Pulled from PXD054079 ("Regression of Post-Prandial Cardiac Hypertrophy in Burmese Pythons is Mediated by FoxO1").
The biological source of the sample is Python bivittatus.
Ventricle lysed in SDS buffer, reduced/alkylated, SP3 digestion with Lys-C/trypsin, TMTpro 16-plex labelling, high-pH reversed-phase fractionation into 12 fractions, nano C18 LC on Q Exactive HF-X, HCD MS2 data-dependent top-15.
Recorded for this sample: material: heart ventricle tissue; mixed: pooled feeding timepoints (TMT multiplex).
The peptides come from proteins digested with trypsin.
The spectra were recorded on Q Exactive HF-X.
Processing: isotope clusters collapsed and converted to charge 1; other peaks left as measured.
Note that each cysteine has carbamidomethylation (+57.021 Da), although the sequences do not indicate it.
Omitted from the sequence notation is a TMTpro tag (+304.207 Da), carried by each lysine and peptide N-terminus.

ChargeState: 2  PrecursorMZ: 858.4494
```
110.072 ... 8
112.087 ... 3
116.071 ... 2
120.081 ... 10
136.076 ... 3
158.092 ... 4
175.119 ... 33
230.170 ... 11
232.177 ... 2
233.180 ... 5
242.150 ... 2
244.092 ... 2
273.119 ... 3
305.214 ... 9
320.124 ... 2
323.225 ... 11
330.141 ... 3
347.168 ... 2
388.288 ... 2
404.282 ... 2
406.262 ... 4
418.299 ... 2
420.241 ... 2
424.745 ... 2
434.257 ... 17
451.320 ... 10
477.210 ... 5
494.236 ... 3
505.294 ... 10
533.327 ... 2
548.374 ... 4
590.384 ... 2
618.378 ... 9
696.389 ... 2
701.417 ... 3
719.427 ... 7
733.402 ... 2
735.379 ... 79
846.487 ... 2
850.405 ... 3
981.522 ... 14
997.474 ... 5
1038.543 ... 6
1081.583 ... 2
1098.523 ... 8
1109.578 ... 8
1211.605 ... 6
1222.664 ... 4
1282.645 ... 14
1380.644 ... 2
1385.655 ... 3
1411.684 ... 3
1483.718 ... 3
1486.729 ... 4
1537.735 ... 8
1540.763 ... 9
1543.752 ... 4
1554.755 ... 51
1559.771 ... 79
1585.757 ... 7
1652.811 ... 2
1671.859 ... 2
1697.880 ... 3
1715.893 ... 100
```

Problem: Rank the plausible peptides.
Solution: EALTFDGALFGDR
P(correct): 99%
Other contenders: n/a

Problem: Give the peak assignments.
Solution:
  112.09 imm R-NH3
  120.08 imm F
  158.09 y1-NH3
  175.12 y1
  242.15 int GAL
  244.09 int DGA
  273.12 y2-NH3
  305.21 whole tag
  320.12 int FDG
  330.14 y3-NH3
  347.17 y3
  406.26 a1
  434.26 b1
  477.21 y4-NH3
  494.24 y4
  505.29 b2
  590.38 a3
  618.38 b3
  701.42 b4-H2O
  719.43 b4
  735.38 y7
  850.41 y8
  981.52 b6
  997.47 y9
  1038.54 b7
  1081.58 a8
  1098.52 y10
  1109.58 b8
  1211.61 y11
  1222.66 b9
  1282.65 y12
  1715.89 p